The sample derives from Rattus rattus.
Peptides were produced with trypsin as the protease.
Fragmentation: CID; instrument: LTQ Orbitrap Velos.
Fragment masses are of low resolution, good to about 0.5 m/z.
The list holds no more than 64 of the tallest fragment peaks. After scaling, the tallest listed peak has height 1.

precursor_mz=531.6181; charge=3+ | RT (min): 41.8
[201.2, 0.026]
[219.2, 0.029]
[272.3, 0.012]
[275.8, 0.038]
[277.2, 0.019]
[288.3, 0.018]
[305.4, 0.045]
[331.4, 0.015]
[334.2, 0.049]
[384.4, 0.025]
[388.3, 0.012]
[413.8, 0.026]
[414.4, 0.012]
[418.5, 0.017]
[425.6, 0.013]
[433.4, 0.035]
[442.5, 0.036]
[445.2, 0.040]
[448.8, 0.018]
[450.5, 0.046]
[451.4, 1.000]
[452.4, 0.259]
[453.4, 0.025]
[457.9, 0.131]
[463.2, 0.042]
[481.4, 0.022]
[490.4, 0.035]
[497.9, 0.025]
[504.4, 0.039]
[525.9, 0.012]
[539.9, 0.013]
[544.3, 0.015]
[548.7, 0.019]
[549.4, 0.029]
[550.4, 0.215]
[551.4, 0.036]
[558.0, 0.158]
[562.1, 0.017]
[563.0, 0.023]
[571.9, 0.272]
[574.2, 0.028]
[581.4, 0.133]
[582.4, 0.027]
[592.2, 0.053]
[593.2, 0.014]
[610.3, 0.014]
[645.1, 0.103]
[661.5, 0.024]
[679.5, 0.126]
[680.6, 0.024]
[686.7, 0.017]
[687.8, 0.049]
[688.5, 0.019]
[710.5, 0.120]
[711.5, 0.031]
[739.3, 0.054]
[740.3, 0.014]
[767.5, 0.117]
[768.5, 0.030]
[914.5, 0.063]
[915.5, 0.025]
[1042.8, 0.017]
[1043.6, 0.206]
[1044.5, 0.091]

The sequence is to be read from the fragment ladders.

Precursor m/z 531.6181 at 3+ works out to 1591.832 Da neutral mass.

y ions, from the C-terminus, starting at water plus a proton (19.018):
y1 451.4: +432.4 = K(+304.21)
y2 550.4: +99.0 = V
y3 679.5: +129.1 = E
The last y ion falls 913.3 short of MH+, which corresponds to residues not identified by this step

Take a proton (1.007) as the start and read the b series from the N-terminus:
b2 581.4: +580.4 = possibly E + F, or E + M(+15.99), or L/I + Y, after taking off the terminal +304.21 (order not shown)
b3 710.5: +129.1 = E
b4 767.5: +57.0 = G
b5 914.5: +147.0 = a mass that would fit F, or M(+15.99)
b6 1043.6: +129.1 = E
What remains between the final b ion and the whole peptide (MH+, less water)? 531.2 = possibly K(+304.21) + V (order not shown)

Partial sequence: <gap 580.4>EG<gap 147.0>EVK[+304.2054].

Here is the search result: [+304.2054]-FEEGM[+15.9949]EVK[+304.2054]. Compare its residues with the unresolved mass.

580.4: [+304.2054]-FE, 580.316 by calculation
147.0: M[+15.9949], 147.035 by calculation
Calculated mass 1591.838 Da; observed 1591.832 Da.

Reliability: 99%
Peak annotations:
y2²⁺ 275.8
b4²⁺ 384.4
y4²⁺ 413.8
y5²⁺ 442.5
y1 451.4
b5²⁺ 457.9
y6-H2O²⁺ 497.9
y2 550.4
y2 iso1 551.4
b2 581.4
b2 iso1 582.4
y3-H2O 661.5
y3 679.5
y3 iso1 680.6
b3 710.5
b3 iso1 711.5
b4 767.5
b4 iso1 768.5
b5 914.5
b5 iso1 915.5
b6 1043.6
b6 iso1 1044.5